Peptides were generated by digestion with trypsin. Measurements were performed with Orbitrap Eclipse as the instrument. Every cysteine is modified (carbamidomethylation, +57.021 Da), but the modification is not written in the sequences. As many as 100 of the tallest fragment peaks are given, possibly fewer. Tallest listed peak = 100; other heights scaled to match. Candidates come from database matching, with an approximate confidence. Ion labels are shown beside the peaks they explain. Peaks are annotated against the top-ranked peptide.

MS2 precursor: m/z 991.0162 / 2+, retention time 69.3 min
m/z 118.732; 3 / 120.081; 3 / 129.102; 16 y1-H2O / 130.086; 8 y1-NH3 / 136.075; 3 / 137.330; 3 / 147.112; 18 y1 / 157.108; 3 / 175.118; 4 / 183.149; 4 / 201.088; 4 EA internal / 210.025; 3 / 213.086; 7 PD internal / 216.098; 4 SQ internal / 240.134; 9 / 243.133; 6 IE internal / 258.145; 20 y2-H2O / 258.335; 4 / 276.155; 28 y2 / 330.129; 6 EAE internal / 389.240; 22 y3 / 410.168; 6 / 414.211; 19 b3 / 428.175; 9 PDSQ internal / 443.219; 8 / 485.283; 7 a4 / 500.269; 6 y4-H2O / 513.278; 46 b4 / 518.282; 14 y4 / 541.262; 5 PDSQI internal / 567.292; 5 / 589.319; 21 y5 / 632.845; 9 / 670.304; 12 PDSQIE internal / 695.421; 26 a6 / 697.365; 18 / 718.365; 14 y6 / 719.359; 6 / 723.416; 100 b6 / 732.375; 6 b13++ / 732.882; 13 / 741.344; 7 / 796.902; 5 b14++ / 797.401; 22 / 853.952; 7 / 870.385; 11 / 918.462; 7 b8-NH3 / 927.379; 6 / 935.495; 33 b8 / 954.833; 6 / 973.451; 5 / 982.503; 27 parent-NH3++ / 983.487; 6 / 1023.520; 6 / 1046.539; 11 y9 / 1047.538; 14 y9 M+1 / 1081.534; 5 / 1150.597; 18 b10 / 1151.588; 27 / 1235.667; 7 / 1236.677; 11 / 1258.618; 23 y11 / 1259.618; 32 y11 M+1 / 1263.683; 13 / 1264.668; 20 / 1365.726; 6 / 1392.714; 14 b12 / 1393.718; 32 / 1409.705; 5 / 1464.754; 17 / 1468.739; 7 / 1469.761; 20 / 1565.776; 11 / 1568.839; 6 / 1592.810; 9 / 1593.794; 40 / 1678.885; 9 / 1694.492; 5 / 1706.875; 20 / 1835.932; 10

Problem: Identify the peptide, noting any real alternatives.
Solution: RQEVPIPDSQIEAEIEK (99%)

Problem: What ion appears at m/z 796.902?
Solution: The peak at m/z 796.902 is b14++: the first 14 residues (RQEVPIPDSQIEAE), charge 2+.

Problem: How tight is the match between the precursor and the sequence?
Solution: Compared with the calculated m/z (991.0155), the error amounts to +0.7 ppm.

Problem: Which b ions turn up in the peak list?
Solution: b3, b4, b6, b8, b10, b12, b13 and b14.

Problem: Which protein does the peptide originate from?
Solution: Acetyl-coenzyme A carboxylase carboxyl transferase subunit alpha, chloroplastic (ACCA, Q41008, Pisum sativum), residues 430 to 446; it is shared, with other genes numbering 1.